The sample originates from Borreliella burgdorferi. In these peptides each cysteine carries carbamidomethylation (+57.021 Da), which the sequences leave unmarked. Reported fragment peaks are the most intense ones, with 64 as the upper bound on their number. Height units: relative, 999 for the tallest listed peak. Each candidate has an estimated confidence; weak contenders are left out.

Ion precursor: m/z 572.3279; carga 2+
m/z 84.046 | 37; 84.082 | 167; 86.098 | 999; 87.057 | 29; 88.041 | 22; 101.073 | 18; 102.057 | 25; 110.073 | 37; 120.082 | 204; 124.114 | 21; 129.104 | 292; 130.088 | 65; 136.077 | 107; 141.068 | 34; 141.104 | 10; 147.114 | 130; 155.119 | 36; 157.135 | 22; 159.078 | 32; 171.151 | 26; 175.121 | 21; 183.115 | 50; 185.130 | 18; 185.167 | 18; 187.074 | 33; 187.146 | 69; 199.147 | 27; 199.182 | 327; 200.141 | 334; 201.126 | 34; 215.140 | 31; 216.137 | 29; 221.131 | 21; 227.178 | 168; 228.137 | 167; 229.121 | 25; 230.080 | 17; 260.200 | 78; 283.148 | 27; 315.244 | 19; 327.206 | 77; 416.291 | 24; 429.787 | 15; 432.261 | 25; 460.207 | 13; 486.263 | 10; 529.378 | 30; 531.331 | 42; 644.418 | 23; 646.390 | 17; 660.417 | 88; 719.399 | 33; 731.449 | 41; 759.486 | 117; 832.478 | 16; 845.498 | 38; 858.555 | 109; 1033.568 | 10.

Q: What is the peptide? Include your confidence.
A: (+42.01)-NELTIN(+0.98)IRK
How sure: 0.98

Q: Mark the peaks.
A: Imm-E-H2O at 84.046; Imm-K-NH3 at 84.082; Imm-L/I at 86.098; Imm-N at 87.057; Imm-E at 102.057; y1-H2O at 129.104; y1-NH3 at 130.088; y1 at 147.114; y7 2+ at 429.787; y4 at 531.331; y5 at 644.418; y7 at 858.555

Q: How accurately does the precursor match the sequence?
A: The calculated m/z comes out at 572.3220, for an error of +10.2 ppm.

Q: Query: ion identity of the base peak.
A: m/z 86.098 is Imm-L/I: the immonium ion of leucine or isoleucine.

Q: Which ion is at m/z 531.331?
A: m/z 531.331 represents y4, namely the last 4 residues (NIRK), charge 1+.

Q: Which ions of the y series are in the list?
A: y1, y4, y5 and y7.